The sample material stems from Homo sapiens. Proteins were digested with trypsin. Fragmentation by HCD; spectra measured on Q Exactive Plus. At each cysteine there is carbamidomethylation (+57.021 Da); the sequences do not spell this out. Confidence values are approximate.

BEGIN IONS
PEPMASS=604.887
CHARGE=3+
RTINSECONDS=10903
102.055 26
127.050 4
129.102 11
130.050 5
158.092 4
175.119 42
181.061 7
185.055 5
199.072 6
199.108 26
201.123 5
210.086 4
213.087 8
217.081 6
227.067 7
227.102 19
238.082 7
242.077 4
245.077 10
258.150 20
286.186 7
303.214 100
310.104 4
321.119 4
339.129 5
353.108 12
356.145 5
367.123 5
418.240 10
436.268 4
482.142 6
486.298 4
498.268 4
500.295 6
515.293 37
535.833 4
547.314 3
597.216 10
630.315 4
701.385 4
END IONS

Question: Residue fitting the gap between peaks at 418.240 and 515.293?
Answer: The spacing of 97.053 matches proline (P), whose residue mass is 97.053.

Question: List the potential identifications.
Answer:
- PEES[Phospho]GDEDEDDPDKR (very strong, 99%)

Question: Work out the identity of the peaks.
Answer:
y2	303.214
y1	175.119
y4	515.293
immonium E	102.055
a2	199.108
y4^2+	258.150
b2	227.102
y3	418.240
b6-98	597.216
int. DE	245.077
int. DP	213.087
int. DE-18	227.067
y2-17	286.186
int. DE-28	217.081
b3	356.145
y1-17	158.092
y4-17	498.268
y5	630.315

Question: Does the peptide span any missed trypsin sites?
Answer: Yes; the enzyme missed 1, after K14.

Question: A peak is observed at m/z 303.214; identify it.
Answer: It is y2 at m/z 303.214: the last 2 residues (KR), charge 1+.